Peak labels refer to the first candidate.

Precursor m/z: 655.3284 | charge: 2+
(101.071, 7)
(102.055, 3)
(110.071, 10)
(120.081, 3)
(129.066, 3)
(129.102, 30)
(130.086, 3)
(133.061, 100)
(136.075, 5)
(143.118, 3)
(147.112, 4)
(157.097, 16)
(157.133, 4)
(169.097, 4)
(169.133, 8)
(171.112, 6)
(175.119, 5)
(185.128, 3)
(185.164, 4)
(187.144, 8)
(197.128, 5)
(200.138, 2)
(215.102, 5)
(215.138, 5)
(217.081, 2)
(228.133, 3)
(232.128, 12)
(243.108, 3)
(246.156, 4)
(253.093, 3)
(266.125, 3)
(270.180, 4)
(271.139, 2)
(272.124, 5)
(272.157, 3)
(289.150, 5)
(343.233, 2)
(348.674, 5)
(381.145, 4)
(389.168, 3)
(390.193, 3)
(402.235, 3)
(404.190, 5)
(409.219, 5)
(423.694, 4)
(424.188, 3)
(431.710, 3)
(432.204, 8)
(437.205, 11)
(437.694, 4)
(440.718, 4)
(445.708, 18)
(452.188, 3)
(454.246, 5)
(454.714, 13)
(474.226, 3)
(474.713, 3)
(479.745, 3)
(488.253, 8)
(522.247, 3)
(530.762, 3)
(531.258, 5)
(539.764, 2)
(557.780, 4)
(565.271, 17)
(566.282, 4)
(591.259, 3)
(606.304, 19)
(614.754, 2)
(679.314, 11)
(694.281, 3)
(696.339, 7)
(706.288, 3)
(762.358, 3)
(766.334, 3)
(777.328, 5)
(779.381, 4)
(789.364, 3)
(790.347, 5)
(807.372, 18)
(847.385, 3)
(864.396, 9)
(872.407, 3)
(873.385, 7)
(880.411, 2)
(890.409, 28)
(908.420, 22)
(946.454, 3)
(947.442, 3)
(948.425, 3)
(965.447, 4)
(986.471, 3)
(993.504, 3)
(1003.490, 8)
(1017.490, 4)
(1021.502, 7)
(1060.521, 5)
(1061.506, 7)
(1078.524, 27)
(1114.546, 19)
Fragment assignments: 133.061 (y1+); 232.128 (y2+); 289.150 (y3+); 402.235 (y4+); 185.128 (b2+); 565.271 (b5+); 679.314 (b6+); 807.372 (b7+); 404.190 (b7++); 908.420 (b8+); 454.714 (b8++); 1021.502 (b9+); 1078.524 (b10+); 539.764 (b10++); 215.102 (y2-NH3+); 271.139 (y3-H2O+); 272.124 (y3-NH3+); 789.364 (b7-H2O+); 790.347 (b7-NH3+); 890.409 (b8-H2O+); 445.708 (b8-H2O++); 1003.490 (b9-H2O+); 1060.521 (b10-H2O+); 1061.506 (b10-NH3+); 530.762 (b10-H2O++); 531.258 (b10-NH3++); 157.133 (a2+); 272.157 (a3+); 779.381 (a7+); 993.504 (a9+); 129.102 (int GV-CO); 143.118 (int IG-CO); 157.097 (int GV); 171.112 (int IG); 187.144 (int TI-CO); 197.128 (int TI-H2O); 215.138 (int TI); 243.108 (int QN); 253.093 (int DH); 266.125 (int HQ); 270.180 (int IGV); 452.188 (int ADHQ); 101.071 (imm Q); 110.071 (imm H)
Assignment: LADHQNQTIGVN
How sure: 0.99
Runners-up: none
Calculated mass: 1308.6422 Da
Bonds covered: 8 of 11
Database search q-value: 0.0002
Source protein: Aluminum tubes, isoform G (alt, Q960Y8)
Protein's organism: Drosophila melanogaster
Precursor neutral mass: 1308.642 Da

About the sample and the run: Sample species: Drosophila melanogaster. The protease here was trypsin. Setup: Q Exactive, HCD.